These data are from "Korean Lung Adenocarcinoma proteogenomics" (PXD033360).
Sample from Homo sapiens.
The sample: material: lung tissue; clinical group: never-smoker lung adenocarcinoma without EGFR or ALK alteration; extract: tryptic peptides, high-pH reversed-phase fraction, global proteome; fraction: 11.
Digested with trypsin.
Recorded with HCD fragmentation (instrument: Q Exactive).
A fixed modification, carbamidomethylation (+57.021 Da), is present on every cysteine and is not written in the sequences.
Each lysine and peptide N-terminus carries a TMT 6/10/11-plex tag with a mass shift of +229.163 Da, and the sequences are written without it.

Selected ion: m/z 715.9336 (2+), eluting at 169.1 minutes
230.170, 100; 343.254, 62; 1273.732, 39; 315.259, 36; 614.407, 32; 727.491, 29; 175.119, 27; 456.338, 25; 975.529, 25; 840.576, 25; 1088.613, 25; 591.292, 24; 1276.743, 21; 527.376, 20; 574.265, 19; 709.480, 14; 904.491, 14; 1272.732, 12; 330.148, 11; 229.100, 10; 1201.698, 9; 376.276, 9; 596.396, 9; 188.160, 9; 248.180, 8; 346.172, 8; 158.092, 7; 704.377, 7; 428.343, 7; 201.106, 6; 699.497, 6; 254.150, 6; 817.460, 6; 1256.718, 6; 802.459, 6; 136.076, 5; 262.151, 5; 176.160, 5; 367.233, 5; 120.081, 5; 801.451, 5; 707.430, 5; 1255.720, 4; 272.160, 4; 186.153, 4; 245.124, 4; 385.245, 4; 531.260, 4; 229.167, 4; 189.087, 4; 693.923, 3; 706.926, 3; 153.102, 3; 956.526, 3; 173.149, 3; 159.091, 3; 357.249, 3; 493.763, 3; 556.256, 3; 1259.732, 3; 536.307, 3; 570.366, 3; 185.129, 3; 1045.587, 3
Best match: LIASLIPMTSR
Est. probability: 99%
PTMs: only the fixed ones | Monoisotopic mass: 1429.8530 Da | Mass error: -0.2 ppm | Explained intensity: 75% | Bond coverage: 8 of 10 | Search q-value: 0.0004 | Protein: Transmembrane channel-like protein 5 (TMC5, Q6UXY8) | Residues the ladder does not order: P7-T9
What each peak is:
230.170, 100 cleaved tag; 343.254, 62 b1; 1273.732, 39 n/a; 315.259, 36 a1; 614.407, 32 b4; 727.491, 29 b5; 175.119, 27 y1; 456.338, 25 b2; 975.529, 25 y9; 840.576, 25 b6; 1088.613, 25 y10; 591.292, 24 y5; 1276.743, 21 n/a; 527.376, 20 b3; 574.265, 19 y5-NH3; 709.480, 14 b5-H2O; 904.491, 14 y8; 1272.732, 12 n/a; 330.148, 11 internal-PMT; 229.100, 10 internal-PM; 1201.698, 9 n/a; 376.276, 9 n/a; 596.396, 9 b4-H2O; 188.160, 9 n/a; 248.180, 8 n/a; 346.172, 8 y3-NH3; 158.092, 7 y1-NH3; 704.377, 7 y6; 428.343, 7 a2; 201.106, 6 internal-PM-CO; 699.497, 6 a5; 254.150, 6 internal-IAS-H2O; 817.460, 6 y7; 1256.718, 6 n/a; 802.459, 6 n/a; 136.076, 5 n/a; 262.151, 5 y2; 176.160, 5 n/a; 367.233, 5 n/a; 120.081, 5 n/a; 801.451, 5 n/a; 707.430, 5 precursor-H2O++ isotope; 1255.720, 4 n/a; 272.160, 4 internal-IAS; 186.153, 4 n/a; 245.124, 4 y2-NH3; 385.245, 4 internal-IASL; 531.260, 4 n/a; 229.167, 4 n/a; 189.087, 4 internal-TS; 693.923, 3 n/a; 706.926, 3 precursor-H2O++; 153.102, 3 n/a; 956.526, 3 n/a; 173.149, 3 n/a; 159.091, 3 n/a; 357.249, 3 n/a; 493.763, 3 n/a; 556.256, 3 n/a; 1259.732, 3 n/a; 536.307, 3 n/a; 570.366, 3 n/a; 185.129, 3 internal-IA; 1045.587, 3 n/a